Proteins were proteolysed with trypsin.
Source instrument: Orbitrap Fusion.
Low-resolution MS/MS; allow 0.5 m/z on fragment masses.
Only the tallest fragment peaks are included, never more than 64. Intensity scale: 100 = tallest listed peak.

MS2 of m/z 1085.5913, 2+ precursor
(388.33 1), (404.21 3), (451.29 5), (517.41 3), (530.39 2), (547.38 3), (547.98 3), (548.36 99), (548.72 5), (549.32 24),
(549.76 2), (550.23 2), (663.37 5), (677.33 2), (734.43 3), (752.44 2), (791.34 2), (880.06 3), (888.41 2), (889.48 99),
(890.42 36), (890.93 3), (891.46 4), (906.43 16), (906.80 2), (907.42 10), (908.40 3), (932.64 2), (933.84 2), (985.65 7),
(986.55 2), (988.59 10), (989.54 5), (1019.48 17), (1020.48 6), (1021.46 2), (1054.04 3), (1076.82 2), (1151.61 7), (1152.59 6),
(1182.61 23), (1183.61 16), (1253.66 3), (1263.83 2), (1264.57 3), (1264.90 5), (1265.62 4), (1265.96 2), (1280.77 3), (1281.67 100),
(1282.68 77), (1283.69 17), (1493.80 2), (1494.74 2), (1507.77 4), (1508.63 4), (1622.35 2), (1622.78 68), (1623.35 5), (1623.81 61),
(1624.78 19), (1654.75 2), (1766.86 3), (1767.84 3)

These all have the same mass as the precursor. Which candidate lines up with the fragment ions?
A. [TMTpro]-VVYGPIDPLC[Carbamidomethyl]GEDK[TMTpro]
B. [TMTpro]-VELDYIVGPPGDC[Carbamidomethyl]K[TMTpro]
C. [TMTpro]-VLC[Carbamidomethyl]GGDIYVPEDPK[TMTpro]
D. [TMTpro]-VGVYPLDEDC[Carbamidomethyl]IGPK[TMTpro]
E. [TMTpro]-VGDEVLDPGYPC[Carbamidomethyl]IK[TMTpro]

The peptide is [TMTpro]-VLC[Carbamidomethyl]GGDIYVPEDPK[TMTpro] (C).

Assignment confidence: 99%
Ions assigned: 404.21 [b_1]; 451.29 [y_1]; 517.41 [b_2]; 530.39 [y_2-H2O]; 548.36 [y_2]; 663.37 [y_3]; 677.33 [b_3]; 734.43 [b_4]; 888.41 [b_6-H2O]; 889.48 [y_5]; 890.42 [y_5 13C]; 906.43 [b_6]; 988.59 [y_6]; 989.54 [y_6 13C]; 1019.48 [b_7]; 1020.48 [b_7 13C]; 1151.61 [y_7]; 1152.59 [y_7 13C]; 1182.61 [b_8]; 1183.61 [b_8 13C]; 1253.66 [a_9]; 1281.67 [b_9]; 1282.68 [b_9 13C]; 1493.80 [y_11]; 1494.74 [y_11 13C]; 1507.77 [b_11]; 1508.63 [b_11 13C]; 1622.78 [b_12]; 1766.86 [y_13]; 1767.84 [y_13 13C]